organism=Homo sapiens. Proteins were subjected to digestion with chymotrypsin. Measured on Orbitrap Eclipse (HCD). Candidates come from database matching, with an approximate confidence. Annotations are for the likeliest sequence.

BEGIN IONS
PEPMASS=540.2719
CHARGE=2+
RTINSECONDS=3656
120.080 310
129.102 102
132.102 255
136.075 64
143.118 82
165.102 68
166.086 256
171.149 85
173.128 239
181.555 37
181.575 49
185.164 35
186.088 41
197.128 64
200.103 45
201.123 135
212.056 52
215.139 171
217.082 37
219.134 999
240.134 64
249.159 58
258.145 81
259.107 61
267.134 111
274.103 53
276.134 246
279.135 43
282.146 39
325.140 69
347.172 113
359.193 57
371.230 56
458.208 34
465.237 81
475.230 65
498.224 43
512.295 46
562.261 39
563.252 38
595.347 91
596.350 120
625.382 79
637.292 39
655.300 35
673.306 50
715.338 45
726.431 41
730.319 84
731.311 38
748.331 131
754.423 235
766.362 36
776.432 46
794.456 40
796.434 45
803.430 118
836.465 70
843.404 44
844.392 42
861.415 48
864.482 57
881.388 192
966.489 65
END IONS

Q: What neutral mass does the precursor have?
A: That works out to 1078.529 Da: (m/z − 1.00728) × 2.

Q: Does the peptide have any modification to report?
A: None to report.

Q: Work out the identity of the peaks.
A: F immonium 120.080, y1 132.102, int QA 200.103, y2-H2O 201.123, int SE 217.082, y2 219.134, int GIS-H2O 240.134, int GIS 258.145, b2-NH3 259.107, int SEG 274.103, b2 276.134, b3 347.172, y4-H2O 371.230, b4-NH3 458.208, b4 475.230, b5 562.261, b7-H2O 730.319, b7 748.331, b8-H2O 843.404, b8-NH3 844.392, b8 861.415

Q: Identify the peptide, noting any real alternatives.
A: FQAQSEGISL, probability 99%